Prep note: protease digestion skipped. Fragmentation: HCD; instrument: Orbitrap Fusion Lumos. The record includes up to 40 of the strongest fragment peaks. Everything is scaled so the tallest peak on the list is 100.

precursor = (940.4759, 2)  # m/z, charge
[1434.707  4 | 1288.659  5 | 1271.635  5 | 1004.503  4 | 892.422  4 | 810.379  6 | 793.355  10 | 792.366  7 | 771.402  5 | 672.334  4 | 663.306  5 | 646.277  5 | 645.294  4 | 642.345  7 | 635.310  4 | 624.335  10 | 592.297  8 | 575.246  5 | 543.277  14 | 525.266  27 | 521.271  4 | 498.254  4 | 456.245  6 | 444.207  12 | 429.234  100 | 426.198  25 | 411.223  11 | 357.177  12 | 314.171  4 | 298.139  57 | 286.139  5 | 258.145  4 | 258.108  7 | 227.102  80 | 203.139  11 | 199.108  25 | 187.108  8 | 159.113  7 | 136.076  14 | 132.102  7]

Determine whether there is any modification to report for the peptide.
Modifications to report: none.

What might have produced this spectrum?
SVAGEVVFNTGLGGYPEAI 99%

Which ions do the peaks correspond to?
132.102 is y1 | 136.076 is imm(Y) | 159.113 is a2 | 187.108 is b2 | 199.108 is int. PE-CO | 203.139 is y2 | 227.102 is int. PE | 258.108 is int. AGE | 258.145 is b3 | 286.139 is int. GEV | 298.139 is int. PEA | 314.171 is y3-H2O | 357.177 is int. VAGE | 411.223 is y4-H2O | 426.198 is b5-H2O | 429.234 is y4 | 444.207 is b5 | 525.266 is b6-H2O | 543.277 is b6 | 592.297 is y5 | 624.335 is b7-H2O | 642.345 is b7 | 771.402 is b8-H2O | 1004.503 is b10 | 1271.635 is b14-NH3 | 1288.659 is b14